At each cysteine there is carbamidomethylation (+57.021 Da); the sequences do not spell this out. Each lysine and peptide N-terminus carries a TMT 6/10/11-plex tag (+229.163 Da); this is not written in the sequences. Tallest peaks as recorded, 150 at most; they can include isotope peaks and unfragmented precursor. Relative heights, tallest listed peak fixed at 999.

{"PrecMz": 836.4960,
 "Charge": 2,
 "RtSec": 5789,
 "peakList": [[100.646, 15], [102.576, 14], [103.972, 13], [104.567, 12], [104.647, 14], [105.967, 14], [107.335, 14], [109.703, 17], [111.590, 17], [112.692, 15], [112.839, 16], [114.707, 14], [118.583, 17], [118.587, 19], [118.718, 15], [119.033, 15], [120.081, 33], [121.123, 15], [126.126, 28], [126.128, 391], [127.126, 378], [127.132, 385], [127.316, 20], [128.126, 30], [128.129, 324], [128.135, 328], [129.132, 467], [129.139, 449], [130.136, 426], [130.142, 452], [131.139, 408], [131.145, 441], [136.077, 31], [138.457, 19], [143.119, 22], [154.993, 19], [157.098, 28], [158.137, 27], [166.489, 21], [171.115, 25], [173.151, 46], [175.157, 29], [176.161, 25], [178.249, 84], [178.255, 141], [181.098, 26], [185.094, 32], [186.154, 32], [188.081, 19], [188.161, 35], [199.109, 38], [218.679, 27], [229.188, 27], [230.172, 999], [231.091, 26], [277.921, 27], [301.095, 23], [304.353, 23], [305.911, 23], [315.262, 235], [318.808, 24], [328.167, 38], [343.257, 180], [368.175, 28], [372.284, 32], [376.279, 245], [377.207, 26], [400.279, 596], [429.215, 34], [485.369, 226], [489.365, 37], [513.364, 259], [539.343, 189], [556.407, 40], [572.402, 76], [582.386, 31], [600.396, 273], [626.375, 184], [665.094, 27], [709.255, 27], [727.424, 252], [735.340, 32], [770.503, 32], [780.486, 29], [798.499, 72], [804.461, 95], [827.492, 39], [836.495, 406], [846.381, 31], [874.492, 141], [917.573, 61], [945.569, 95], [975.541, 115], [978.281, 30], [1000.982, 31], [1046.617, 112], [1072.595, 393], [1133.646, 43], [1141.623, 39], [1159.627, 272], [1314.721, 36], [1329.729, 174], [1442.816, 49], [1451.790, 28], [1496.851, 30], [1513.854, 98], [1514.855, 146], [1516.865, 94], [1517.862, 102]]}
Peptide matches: {"IGISPTFTSYK": 0.99}
Chemical formula: C73[13C]8H128N14[15N]2O21
Theoretical neutral mass: 1670.9649 Da
Error: +7.5 ppm
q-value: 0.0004
Species: Desulfitobacterium hafniense
Measured neutral mass: 1670.977 Da
Fragment matches: 120.081 imm(F); 126.126 reporter ion; 126.128 reporter ion; 127.126 reporter ion; 127.132 reporter ion; 128.126 reporter ion; 128.129 reporter ion; 128.135 reporter ion; 129.132 reporter ion; 129.139 reporter ion; 130.136 reporter ion; 130.142 reporter ion; 131.139 reporter ion; 131.145 reporter ion; 136.077 imm(Y); 143.119 internal-GI-CO; 157.098 internal-SP-CO; 171.115 internal-GI; 181.098 internal-PT-H2O; 185.094 internal-SP; 199.109 internal-PT; 230.172 whole tag; 315.262 a1; 343.257 b1; 372.284 a2; 376.279 y1; 400.279 b2; 485.369 a3; 513.364 b3; 539.343 y2; 572.402 a4; 582.386 b4-H2O; 600.396 b4; 626.375 y3; 727.424 y4; 770.503 a6; 780.486 b6-H2O; 798.499 b6; 827.492 prec-H2O²⁺; 836.495 prec²⁺; 874.492 y5; 917.573 a7; 945.569 b7; 975.541 y6; 1046.617 b8; 1072.595 y7; 1133.646 b9; 1141.623 y8-H2O; 1159.627 y8; 1329.729 y10

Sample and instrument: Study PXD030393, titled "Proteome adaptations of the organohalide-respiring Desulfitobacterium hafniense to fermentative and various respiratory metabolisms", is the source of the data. Organism(s): Desulfitobacterium hafniense DCB-2. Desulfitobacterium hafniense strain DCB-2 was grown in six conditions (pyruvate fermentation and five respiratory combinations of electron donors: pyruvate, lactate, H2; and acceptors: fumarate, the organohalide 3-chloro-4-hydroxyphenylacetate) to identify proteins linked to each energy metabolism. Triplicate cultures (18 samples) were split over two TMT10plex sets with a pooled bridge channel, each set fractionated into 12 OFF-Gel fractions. Sample conditions: strain: DCB-2; material: cells; extract: OFF-Gel peptide fraction; fraction: 12. Enzyme used for proteolysis: trypsin. Tandem mass spectra were obtained on Orbitrap Fusion Lumos by means of HCD fragmentation.